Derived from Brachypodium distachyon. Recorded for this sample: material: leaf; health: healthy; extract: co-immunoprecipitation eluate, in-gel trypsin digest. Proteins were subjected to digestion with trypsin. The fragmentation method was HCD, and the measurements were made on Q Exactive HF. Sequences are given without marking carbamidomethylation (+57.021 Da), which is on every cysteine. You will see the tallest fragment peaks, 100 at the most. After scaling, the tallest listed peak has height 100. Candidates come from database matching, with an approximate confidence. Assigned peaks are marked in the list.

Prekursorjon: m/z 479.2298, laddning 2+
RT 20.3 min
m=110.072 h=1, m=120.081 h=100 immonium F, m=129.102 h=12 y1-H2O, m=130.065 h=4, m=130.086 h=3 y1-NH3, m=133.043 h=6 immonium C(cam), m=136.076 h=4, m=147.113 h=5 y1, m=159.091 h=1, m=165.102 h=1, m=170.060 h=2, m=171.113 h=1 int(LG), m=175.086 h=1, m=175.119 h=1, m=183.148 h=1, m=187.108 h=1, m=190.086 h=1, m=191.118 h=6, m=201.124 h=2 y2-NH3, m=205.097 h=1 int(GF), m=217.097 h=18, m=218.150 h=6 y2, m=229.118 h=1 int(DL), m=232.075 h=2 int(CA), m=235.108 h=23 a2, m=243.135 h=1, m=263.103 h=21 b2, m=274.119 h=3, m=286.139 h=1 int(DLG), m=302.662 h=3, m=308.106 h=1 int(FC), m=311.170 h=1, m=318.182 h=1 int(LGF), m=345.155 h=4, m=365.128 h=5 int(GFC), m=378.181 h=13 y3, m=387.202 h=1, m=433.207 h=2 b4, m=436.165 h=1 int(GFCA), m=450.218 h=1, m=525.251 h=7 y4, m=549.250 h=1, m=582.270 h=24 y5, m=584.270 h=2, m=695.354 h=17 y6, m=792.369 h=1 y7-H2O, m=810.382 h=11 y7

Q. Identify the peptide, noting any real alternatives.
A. FDLGFCAK
Match probability: 99%

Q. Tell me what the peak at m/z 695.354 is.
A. The ion y6 gives the peak at m/z 695.354; it corresponds to the last 6 residues (LGFCAK), charge 1+.

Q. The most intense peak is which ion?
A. It is immonium F at m/z 120.081: the immonium ion of phenylalanine.

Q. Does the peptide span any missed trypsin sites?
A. None present.